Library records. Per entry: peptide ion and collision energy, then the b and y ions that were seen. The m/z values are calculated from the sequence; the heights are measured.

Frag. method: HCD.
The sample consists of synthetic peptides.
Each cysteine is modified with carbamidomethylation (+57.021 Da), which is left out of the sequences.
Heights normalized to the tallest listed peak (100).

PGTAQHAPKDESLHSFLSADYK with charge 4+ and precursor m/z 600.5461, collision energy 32
147.113 39 = y1+ | 155.081 18 = b2+ | 296.646 43 = b6++ | 310.176 100 = y2+ | 327.166 7 = b4+ | 332.164 12 = b7++ | 455.225 15 = b5+ | 490.576 12 = b14+++
519.587 23 = b15+++ | 534.261 16 = y9++ | 583.272 20 = y5+ | 592.284 21 = b6+ | 603.300 9 = y16+++ | 606.304 8 = b17+++ | 610.289 6 = b12++ | 635.315 14 = b18+++
663.321 28 = b7+ | 666.831 13 = b13++ | 691.673 11 = y18+++ | 696.356 25 = y6+ | 697.336 37 = b20+++ | 715.352 7 = y19+++ | 735.360 10 = b14++ | 749.034 9 = y20+++
756.354 13 = y13++ | 768.041 29 = y21+++ | 843.425 21 = y7+ | 868.928 29 = y15++ | 904.447 8 = y16++ | 930.457 43 = y8+ | 1067.516 8 = y9+

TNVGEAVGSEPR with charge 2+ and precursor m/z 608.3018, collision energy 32
175.119 2 = y1+ | 216.098 100 = b2+ | 272.172 34 = y2+ | 315.166 12 = b3+ | 322.672 1 = y6++ | 372.188 3 = b4+ | 401.214 3 = y3+ | 488.246 6 = y4+
500.757 1 = y10++ | 501.230 3 = b5+ | 545.268 54 = y5+ | 572.267 3 = b6+ | 644.336 33 = y6+ | 671.336 1 = b7+ | 715.373 44 = y7+ | 844.416 17 = y8+
901.437 92 = y9+ | 1000.506 32 = y10+ | 1114.549 1 = y11+

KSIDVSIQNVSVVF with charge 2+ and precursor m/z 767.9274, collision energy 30
166.086 43 = y1+ | 265.155 100 = y2+ | 329.218 6 = b3+ | 364.223 4 = y3+ | 372.219 3 = b7++ | 436.248 15 = b8++ | 444.245 15 = b4+ | 451.255 3 = y4+
493.269 63 = b9++ | 542.803 47 = b10++ | 543.314 76 = b5+ | 586.320 56 = b11++ | 630.346 18 = b6+ | 635.854 10 = b12++ | 685.388 6 = b13++ | 743.430 42 = b7+
871.488 49 = b8+ | 985.531 57 = b9+ | 1084.600 30 = b10+ | 1171.632 38 = b11+ | 1270.700 49 = b12+

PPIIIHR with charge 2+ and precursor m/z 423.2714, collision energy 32
175.119 26 = y1+ | 195.113 4 = b2+ | 269.677 1 = y4++ | 308.197 5 = b3+ | 312.178 10 = y2+ | 326.219 4 = y5++ | 374.745 47 = y6++ | 421.281 6 = b4+
425.262 25 = y3+ | 534.365 2 = b5+ | 538.346 81 = y4+ | 651.430 43 = y5+ | 671.424 1 = b6+ | 748.483 100 = y6+

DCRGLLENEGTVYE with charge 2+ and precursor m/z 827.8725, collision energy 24
148.060 6 = y1+ | 311.124 100 = y2+ | 410.192 7 = y3+ | 432.166 3 = b3+ | 511.240 1 = y4+ | 544.245 7 = b9++ | 568.261 3 = y5+ | 572.756 4 = b10++
602.271 11 = b5+ | 623.280 20 = b11++ | 672.814 11 = b12++ | 697.304 2 = y6+ | 715.356 16 = b6+ | 754.346 9 = b13++ | 811.347 5 = y7+ | 844.398 15 = b7+
940.389 3 = y8+ | 958.441 7 = b8+ | 1053.474 1 = y9+ | 1087.484 9 = b9+ | 1144.505 3 = b10+ | 1245.553 12 = b11+ | 1344.621 29 = b12+

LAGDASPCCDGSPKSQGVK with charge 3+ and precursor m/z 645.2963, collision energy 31
147.113 3 = y1+ | 185.128 21 = b2+ | 242.150 3 = b3+ | 246.181 1 = y2+ | 303.203 3 = y3+ | 357.177 4 = b4+ | 372.224 1 = y7++ | 428.214 1 = b5+
431.261 1 = y4+ | 444.251 2 = y9++ | 518.293 5 = y5+ | 581.780 3 = y11++ | 661.795 12 = y12++ | 710.321 100 = y13++ | 743.441 13 = y7+ | 753.837 31 = y14++
789.356 13 = y15++ | 830.473 1 = y8+ | 846.869 5 = y16++ | 875.380 41 = y17++ | 887.495 9 = y9+ | 910.899 18 = y18++ | 1002.521 4 = y10+ | 1162.552 5 = y11+
1322.583 3 = y12+ | 1419.635 12 = y13+ | 1506.667 2 = y14+

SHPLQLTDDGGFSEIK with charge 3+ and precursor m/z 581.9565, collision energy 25
147.113 14 = y1+ | 225.098 45 = b2+ | 260.197 17 = y2+ | 282.150 23 = b5++ | 312.174 6 = y5++ | 322.151 2 = b3+ | 338.692 23 = b6++ | 340.684 1 = y6++
369.195 5 = y7++ | 389.216 50 = b7++ | 389.239 3 = y3+ | 426.709 3 = y8++ | 435.235 13 = b4+ | 446.730 5 = b8++ | 476.271 33 = y4+ | 484.222 6 = y9++
504.243 8 = b9++ | 532.754 7 = b10++ | 534.746 17 = y10++ | 561.265 4 = b11++ | 563.294 97 = b5+ | 591.288 5 = y11++ | 623.340 24 = y5+ | 634.799 2 = b12++
676.378 81 = b6+ | 678.315 2 = b13++ | 680.361 32 = y6+ | 737.383 74 = y7+ | 760.386 6 = y14++ | 777.425 12 = b7+ | 852.410 58 = y8+ | 892.452 11 = b8+
967.437 100 = y9+ | 1007.479 4 = b9+ | 1064.501 1 = b10+ | 1068.484 33 = y10+ | 1121.522 8 = b11+ | 1181.568 6 = y11+ | 1268.591 1 = b12+ | 1484.665 1 = b14+

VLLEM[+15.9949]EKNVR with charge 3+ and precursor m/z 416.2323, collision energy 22
175.119 2 = y1+ | 213.160 11 = b2+ | 274.187 1 = y2+ | 323.188 1 = y5++ | 326.244 1 = b3+ | 388.230 1 = y3+ | 396.705 5 = y6++ | 461.227 9 = y7++
516.325 1 = y4+ | 517.769 100 = y8++ | 574.311 41 = y9++ | 645.368 24 = y5+ | 792.403 1 = y6+ | 921.446 1 = y7+

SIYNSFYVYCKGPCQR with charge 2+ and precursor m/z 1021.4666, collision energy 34
175.119 16 = y1+ | 201.123 23 = b2+ | 303.178 9 = y2+ | 364.187 11 = b3+ | 534.739 10 = y8++ | 560.261 14 = y4+ | 565.262 9 = b5+ | 617.282 57 = y5+
665.805 7 = y10++ | 739.339 7 = y11++ | 745.377 24 = y6+ | 782.855 11 = y12++ | 839.877 12 = y13++ | 905.408 46 = y7+ | 921.409 16 = y14++ | 1068.471 100 = y8+
1167.540 64 = y9+ | 1330.603 80 = y10+ | 1477.672 38 = y11+ | 1564.703 29 = y12+ | 1678.746 17 = y13+ | 1841.810 16 = y14+

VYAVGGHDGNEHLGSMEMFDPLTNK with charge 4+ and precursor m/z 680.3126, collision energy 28
147.113 5 = y1+ | 261.156 10 = y2+ | 263.139 24 = b2+ | 286.674 32 = y5++ | 334.176 14 = b3+ | 344.187 8 = y6++ | 362.203 18 = y3+ | 433.245 2 = b4+
475.287 8 = y4+ | 483.242 5 = y8++ | 572.340 100 = y5+ | 675.315 9 = b13++ | 687.367 47 = y6+ | 747.342 13 = b15++ | 762.669 8 = y21+++ | 795.691 4 = y22+++
799.373 4 = b8+ | 812.862 9 = b16++ | 819.370 31 = y23+++ | 820.032 27 = b23+++ | 834.436 30 = y7+ | 873.725 15 = y24+++ | 877.384 91 = b17++ | 942.904 57 = b18++
965.476 10 = y8+ | 1016.438 4 = b19++ | 1073.952 7 = b20++ | 1369.613 3 = y12+

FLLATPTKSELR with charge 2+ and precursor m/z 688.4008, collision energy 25
175.119 8 = y1+ | 261.160 42 = b2+ | 288.203 28 = y2+ | 367.214 2 = y6++ | 374.244 23 = b3+ | 415.740 11 = y7++ | 445.281 11 = b4+ | 466.264 10 = y8++
501.783 14 = y9++ | 504.278 3 = y4+ | 546.329 11 = b5+ | 558.325 68 = y10++ | 614.867 13 = y11++ | 733.420 17 = y6+ | 830.473 100 = y7+ | 931.521 40 = y8+
1002.558 40 = y9+ | 1088.599 15 = b10+ | 1115.642 26 = y10+

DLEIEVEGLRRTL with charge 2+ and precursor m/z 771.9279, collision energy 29
132.102 1 = y1+ | 229.118 16 = b2+ | 233.150 1 = y2+ | 358.161 29 = b3+ | 358.232 15 = y6++ | 389.251 6 = y3+ | 422.754 1 = y7++ | 471.245 7 = b4+
472.288 23 = y8++ | 536.809 4 = y9++ | 593.351 28 = y10++ | 600.288 7 = b5+ | 655.857 9 = b11++ | 657.872 12 = y11++ | 699.356 3 = b6+ | 706.381 7 = b12++
714.414 100 = y12++ | 844.500 1 = y7+ | 885.420 1 = b8+ | 943.568 1 = y8+ | 1072.611 1 = y9+ | 1154.605 2 = b10+ | 1185.695 1 = y10+

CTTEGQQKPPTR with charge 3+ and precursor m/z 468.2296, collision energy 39
175.119 13 = y1+ | 235.640 7 = y4++ | 262.086 5 = b2+ | 276.167 2 = y2+ | 363.133 1 = b3+ | 373.219 15 = y3+ | 456.257 4 = y8++ | 470.272 100 = y4+
520.778 2 = y9++ | 571.302 3 = y10++ | 598.367 15 = y5+ | 726.426 11 = y6+ | 854.484 2 = y7+ | 911.506 9 = y8+ | 1040.548 3 = y9+